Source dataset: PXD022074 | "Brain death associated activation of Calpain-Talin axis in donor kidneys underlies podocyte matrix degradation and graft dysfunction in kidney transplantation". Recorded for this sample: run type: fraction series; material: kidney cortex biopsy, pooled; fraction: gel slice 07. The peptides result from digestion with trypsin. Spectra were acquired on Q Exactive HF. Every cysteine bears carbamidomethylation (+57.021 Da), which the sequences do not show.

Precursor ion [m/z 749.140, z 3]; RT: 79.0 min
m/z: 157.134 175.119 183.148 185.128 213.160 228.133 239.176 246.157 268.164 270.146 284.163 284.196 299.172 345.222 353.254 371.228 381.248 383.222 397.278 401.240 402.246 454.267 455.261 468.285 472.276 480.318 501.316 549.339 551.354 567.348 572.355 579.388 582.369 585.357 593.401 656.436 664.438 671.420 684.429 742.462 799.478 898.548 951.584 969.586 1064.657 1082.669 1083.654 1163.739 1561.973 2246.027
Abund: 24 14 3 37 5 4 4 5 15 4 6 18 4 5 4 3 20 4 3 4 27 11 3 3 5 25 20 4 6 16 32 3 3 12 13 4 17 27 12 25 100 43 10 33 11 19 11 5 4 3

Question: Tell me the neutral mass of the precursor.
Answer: 2244.398 Da. Working: subtract the proton mass 1.00728 from the m/z, then multiply by 3.

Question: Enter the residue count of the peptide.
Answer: 24 residues in total.

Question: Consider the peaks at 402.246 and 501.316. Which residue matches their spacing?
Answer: Difference 99.070, in line with valine (V) (residue mass 99.068).

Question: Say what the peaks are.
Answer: 175.119 = y1 +R, 246.157 = y2 +A, 345.222 = y3 +V, 402.246 = y4 +G, 501.316 = y5 +V, 572.355 = y6 +A, 671.420 = y7 +V, 742.462 = y8 +A, 799.478 = y9 +G, 898.548 = y10 +V, 969.586 = y11 +A, 1082.669 = y12 +L, 1561.973 = y17, 185.128 = b2 +AL, 284.196 = b3 +V, 371.228 = b4 +S, 472.276 = b5 +T, 585.357 = b6 +L, 684.429 = b7 +V, 951.584 = b10 +PLG, 1064.657 = b11 +L, 1163.739 = b12 +V, 454.267 = b5-H2O, 567.348 = b6-H2O, 157.134 = a2, 656.436 = a7, 213.160 = internal LV, 228.133 = internal AVG, 268.164 = internal PLG, 299.172 = internal AVGA, 381.248 = internal PLGL, 397.278 = internal LVLA, 401.240 = internal LVST, 480.318 = internal PLGLV, 593.401 = internal PLGLVL

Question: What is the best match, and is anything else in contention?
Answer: ALVSTLVPLGLVLAVGAVAVGVAR - 99%

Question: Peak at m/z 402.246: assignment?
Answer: m/z 402.246 is due to y4, that is, the last 4 residues (GVAR), charge 1+.

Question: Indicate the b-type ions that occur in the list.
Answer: b2, b3, b4, b5, b6, b7, b10, b11 and b12.